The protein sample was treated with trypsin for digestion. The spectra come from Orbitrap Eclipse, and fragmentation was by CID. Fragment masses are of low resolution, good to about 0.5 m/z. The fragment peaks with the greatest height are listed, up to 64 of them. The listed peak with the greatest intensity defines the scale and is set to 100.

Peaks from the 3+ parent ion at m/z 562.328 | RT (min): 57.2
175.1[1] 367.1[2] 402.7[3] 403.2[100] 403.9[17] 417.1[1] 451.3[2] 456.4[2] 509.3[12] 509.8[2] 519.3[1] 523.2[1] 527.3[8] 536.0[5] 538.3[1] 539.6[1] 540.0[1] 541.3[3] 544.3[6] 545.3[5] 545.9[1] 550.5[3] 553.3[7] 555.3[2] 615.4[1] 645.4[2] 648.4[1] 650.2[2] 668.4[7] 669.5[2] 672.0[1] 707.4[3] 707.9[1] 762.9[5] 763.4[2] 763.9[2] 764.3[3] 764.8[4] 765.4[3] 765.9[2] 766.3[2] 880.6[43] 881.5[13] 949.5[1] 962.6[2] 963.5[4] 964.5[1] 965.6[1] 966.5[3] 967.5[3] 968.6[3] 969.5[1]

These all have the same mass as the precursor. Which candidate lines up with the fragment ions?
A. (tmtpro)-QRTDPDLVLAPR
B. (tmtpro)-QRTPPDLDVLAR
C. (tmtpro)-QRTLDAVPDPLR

The answer is A. b and y ion matches: 11 for A, 1 for B and 3 for C.

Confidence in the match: 99%
Fragment assignments: 668.4: y6, 880.6: y8, 403.2: b4++, 509.3: b6++, 707.4: b10++, 669.5: y6 isotope, 881.5: y8 isotope